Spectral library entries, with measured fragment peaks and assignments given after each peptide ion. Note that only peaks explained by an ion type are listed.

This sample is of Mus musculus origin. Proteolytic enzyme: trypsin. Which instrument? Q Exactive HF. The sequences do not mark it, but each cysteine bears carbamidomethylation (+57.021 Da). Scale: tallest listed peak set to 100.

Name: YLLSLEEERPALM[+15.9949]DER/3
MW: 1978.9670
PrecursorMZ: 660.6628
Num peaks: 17
136.076 94 Imm-Y
175.119 11 y1
249.160 100 a2
277.155 48 b2
304.161 59 y2
566.775 7 y9++
631.296 6 y10++
695.818 14 y11++
720.357 7 y12-CH4SO++
752.358 12 y12++
763.875 35 y13-CH4SO++
795.875 62 y13++
820.418 62 y14-CH4SO++
843.406 6 y14-H2O++
852.417 82 y14++
876.956 7 y15-CH4SO++
908.959 12 y15++
Confidence: 99%

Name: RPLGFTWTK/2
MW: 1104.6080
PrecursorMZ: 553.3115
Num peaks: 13
120.081 35 Imm-F
129.102 85 y1-H2O
130.086 69 y1-NH3
147.112 100 y1
159.092 88 Imm-W
248.160 79 y2
544.305 38 precursor-H2O++
571.333 15 b5
672.384 63 b6
830.465 54 a7
858.458 58 b7
931.512 33 a8
959.506 45 b8
Confidence: 98%

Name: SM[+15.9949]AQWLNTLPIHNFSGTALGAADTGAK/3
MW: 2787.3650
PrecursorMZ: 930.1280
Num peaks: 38
110.072 16 Imm-H
143.082 20 int AA
147.113 13 y1
159.092 16 Imm-W
171.077 18 b2-CH4SO
200.103 18 int AQ
235.074 100 b2
242.114 8 b3-CH4SO
275.171 14 y3
288.119 15 int ADT
306.112 48 b3
376.218 39 y4
434.170 58 b4
491.244 18 y5
562.282 15 y6
620.250 27 b5
633.321 8 y7
690.341 56 y8
733.333 18 b6
759.369 49 y16++
803.426 22 y9
864.439 97 y18++
874.465 18 y10
920.975 22 y19++
971.500 19 y20++
1020.018 13 y21-NH3++
1028.525 51 y21++
1032.529 17 y12
1076.552 18 y22-NH3++
1085.071 61 y22++
1119.566 32 y13
1169.600 14 y23-NH3++
1178.108 45 y23++
1233.623 20 y24-NH3++
1277.662 34 y25++
1380.680 29 y15
1517.721 18 y16
1727.882 38 y18
Confidence: 99%